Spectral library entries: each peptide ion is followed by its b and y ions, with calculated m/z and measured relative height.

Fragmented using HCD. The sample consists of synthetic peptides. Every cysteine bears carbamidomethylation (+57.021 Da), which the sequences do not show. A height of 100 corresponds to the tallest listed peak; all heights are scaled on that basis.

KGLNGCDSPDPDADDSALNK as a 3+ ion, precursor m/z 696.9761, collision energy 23
523.243 100 (y_10²⁺)
1045.480 49 (y_10)
1044.442 47 (b_10)
832.362 38 (b_8)
629.283 28 (y_12²⁺)
522.724 12 (b_10²⁺)
762.363 11 (y_7)
628.764 7 (b_12²⁺)
948.427 7 (y_9)
664.283 6 (b_13²⁺)
745.330 6 (b_7)
416.685 5 (b_8²⁺)
1160.507 5 (y_11)
630.303 4 (b_6)
647.336 4 (y_6)
261.156 3 (y_2)
532.309 3 (y_5)
1257.559 3 (y_12)
571.251 2 (b_11²⁺)
672.799 2 (y_13²⁺)
147.113 1 (y_1)
374.240 1 (y_3)
445.277 1 (y_4)
721.796 1 (b_14²⁺)
779.310 1 (b_15²⁺)
858.344 1 (b_17²⁺)

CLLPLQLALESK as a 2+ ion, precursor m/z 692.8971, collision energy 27
998.588 100 (y_9)
274.122 71 (b_2)
387.206 43 (b_3)
1111.672 23 (y_10)
499.798 11 (y_9²⁺)
556.340 11 (y_10²⁺)
660.393 5 (y_6)
234.145 4 (y_2)
788.451 4 (y_7)
476.271 3 (y_4)
547.309 3 (y_5)
901.535 3 (y_8)
147.113 2 (y_1)
363.187 2 (y_3)
451.271 2 (y_8²⁺)

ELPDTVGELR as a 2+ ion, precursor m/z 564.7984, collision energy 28
443.735 100 (y_8²⁺)
886.463 32 (y_8)
474.267 17 (y_4)
674.383 13 (y_6)
789.410 9 (y_7)
573.336 7 (y_5)
243.134 6 (b_2)
288.203 5 (y_2)
500.277 2 (y_9²⁺)
175.119 1 (y_1)
417.246 1 (y_3)

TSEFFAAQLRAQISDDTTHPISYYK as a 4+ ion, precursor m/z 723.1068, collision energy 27
809.076 100 (y_21³⁺)
760.054 80 (y_20³⁺)
858.099 69 (y_22³⁺)
736.375 43 (y_19³⁺)
770.408 35 (y_6)
901.113 35 (y_23³⁺)
189.087 32 (b_2)
318.130 22 (b_3)
712.695 18 (y_18³⁺)
465.198 11 (b_4)
1139.577 10 (y_20²⁺)
147.113 9 (y_1)
555.285 9 (y_9²⁺)
930.124 9 (y_24³⁺)
1104.058 9 (y_19²⁺)
454.237 8 (y_7²⁺)
670.009 8 (y_17³⁺)
310.176 6 (y_2)
612.798 6 (y_10²⁺)
1213.111 6 (y_21²⁺)
713.828 5 (y_12²⁺)
560.271 4 (y_4)
632.315 4 (y_16³⁺)
1004.510 4 (y_17²⁺)
1008.515 4 (y_8)
1068.540 4 (y_18²⁺)
612.266 3 (b_5)
1060.506 3 (b_19²⁺)
1426.649 3 (y_12)
473.239 2 (y_3)
683.304 2 (b_6)
707.340 2 (b_19³⁺)
834.399 2 (y_14²⁺)
947.968 2 (y_16²⁺)
1109.563 2 (y_9)
1339.616 2 (y_11)
385.708 1 (y_6²⁺)
504.761 1 (y_8²⁺)
673.356 1 (y_5)
869.918 1 (y_15²⁺)
1224.589 1 (y_10)

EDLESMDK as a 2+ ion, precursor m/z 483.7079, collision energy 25
480.212 100 (y_4)
609.255 60 (y_5)
722.339 30 (y_6)
262.140 22 (y_2)
393.180 16 (y_3)
361.673 13 (y_6²⁺)
245.077 11 (b_2)
147.113 10 (y_1)
837.366 8 (y_7)
358.161 1 (b_3)

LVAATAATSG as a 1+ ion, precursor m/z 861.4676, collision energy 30
284.197 100 (b_3)
527.319 89 (b_6)
456.282 73 (b_5)
355.234 59 (b_4)
213.160 44 (b_2)
598.356 29 (b_7)
264.119 19 (y_3)
406.193 11 (y_5)
699.404 9 (b_8)

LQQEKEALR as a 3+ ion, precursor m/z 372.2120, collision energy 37
175.119 100 (y_1)
488.283 98 (y_4)
359.240 83 (y_3)
616.378 53 (y_5)
745.420 38 (y_6)
288.203 24 (y_2)
242.150 9 (b_2)
308.692 6 (y_5²⁺)
873.479 3 (y_7)
373.214 2 (y_6²⁺)

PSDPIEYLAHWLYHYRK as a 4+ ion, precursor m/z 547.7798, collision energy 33
839.928 100 (y_12²⁺)
637.333 96 (y_9²⁺)
630.333 89 (y_14³⁺)
601.815 81 (y_8²⁺)
775.407 76 (y_11²⁺)
693.875 72 (y_10²⁺)
639.298 60 (b_6)
300.119 57 (b_3)
766.399 57 (y_5)
1065.563 52 (y_7)
603.336 44 (y_4)
510.256 36 (b_5)
879.484 36 (y_6)
397.172 35 (b_4)
185.092 28 (b_2)
802.362 23 (b_7)
533.285 21 (y_7²⁺)
896.470 21 (y_13²⁺)
517.274 16 (y_11³⁺)
944.996 16 (y_14²⁺)
147.113 9 (y_1)

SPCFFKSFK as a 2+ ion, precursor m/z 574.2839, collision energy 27
530.768 100 (y_8²⁺)
482.241 57 (y_7²⁺)
963.476 45 (y_7)
803.445 33 (y_6)
656.377 21 (y_5)
185.092 18 (b_2)
147.113 15 (y_1)
381.213 15 (y_3)
345.123 10 (b_3)
509.308 9 (y_4)
492.191 8 (b_4)
294.181 7 (y_2)
1001.455 6 (b_8)
639.260 5 (b_5)
767.354 5 (b_6)
854.387 4 (b_7)
501.231 2 (b_8²⁺)
1060.528 2 (y_8)

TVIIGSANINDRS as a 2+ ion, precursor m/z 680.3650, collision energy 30
933.438 100 (y_9)
201.123 64 (b_2)
314.207 44 (b_3)
1046.522 44 (y_10)
1159.607 20 (y_11)
876.417 18 (y_8)
718.348 13 (y_6)
789.385 12 (y_7)
491.221 10 (y_4)
262.151 8 (y_2)
523.765 7 (y_10²⁺)
604.305 6 (y_5)
580.307 4 (y_11²⁺)
427.292 3 (b_4)
106.050 2 (y_1)
377.178 2 (y_3)
627.844 2 (b_12²⁺)

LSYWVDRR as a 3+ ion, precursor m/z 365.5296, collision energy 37
175.119 100 (y_1)
166.114 77 (y_2²⁺)
366.201 29 (y_5²⁺)
331.220 28 (y_2)
491.249 19 (y_7²⁺)
447.733 15 (y_6²⁺)
273.161 7 (y_4²⁺)
201.123 5 (b_2)
545.315 5 (y_4)
223.627 3 (y_3²⁺)
446.247 3 (y_3)
731.395 3 (y_5)